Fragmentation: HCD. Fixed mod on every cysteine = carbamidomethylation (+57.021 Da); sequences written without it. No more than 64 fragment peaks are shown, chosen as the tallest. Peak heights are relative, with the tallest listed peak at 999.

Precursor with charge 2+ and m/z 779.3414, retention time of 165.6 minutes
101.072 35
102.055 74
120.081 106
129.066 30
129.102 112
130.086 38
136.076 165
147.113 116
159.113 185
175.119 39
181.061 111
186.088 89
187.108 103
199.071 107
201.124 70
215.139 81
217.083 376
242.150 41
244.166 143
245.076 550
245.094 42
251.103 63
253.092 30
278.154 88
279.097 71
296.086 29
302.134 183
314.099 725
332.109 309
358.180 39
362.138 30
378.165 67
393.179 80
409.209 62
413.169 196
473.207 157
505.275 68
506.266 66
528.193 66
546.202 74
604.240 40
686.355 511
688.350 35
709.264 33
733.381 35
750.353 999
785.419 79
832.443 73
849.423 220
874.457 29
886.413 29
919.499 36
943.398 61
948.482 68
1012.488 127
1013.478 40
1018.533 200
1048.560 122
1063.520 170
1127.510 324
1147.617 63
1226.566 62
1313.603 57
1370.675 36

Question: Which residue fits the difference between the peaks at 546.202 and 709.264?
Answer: Gap of 163.062 observed, consistent with residue mass 163.063 for tyrosine (Y).

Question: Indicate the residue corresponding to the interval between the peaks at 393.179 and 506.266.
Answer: Subtraction gives 113.087, which matches the residue mass of leucine or isoleucine (L/I) (113.084).

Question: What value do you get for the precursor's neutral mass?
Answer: Applying (m/z − 1.00728) × 2 yields 1556.668 Da.

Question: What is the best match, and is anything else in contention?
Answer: DESVDYVPM(+15.99)LDMK, 0.99

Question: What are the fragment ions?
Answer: 102.055 immonium E, 129.102 y1-H2O, 130.086 y1-NH3, 136.076 immonium Y, 147.113 y1, 159.113 int. SV-CO, 187.108 int. SV, 217.083 a2, 245.076 b2, 245.094 int. PM(+15.99), 251.103 int. DY-CO, 278.154 y2, 279.097 int. DY, 302.134 int. SVD, 314.099 b3-H2O, 332.109 b3, 358.180 int. PM(+15.99)L, 378.165 int. VDY, 393.179 y3, 413.169 b4-H2O, 473.207 int. PM(+15.99)LD, 506.266 y4, 528.193 b5-H2O, 546.202 b5, 686.355 y6-CH4SO, 709.264 b6, 750.353 y6, 785.419 y7-CH4SO, 849.423 y7, 948.482 y8-CH4SO, 1012.488 y8, 1127.510 y9, 1226.566 y10, 1313.603 y11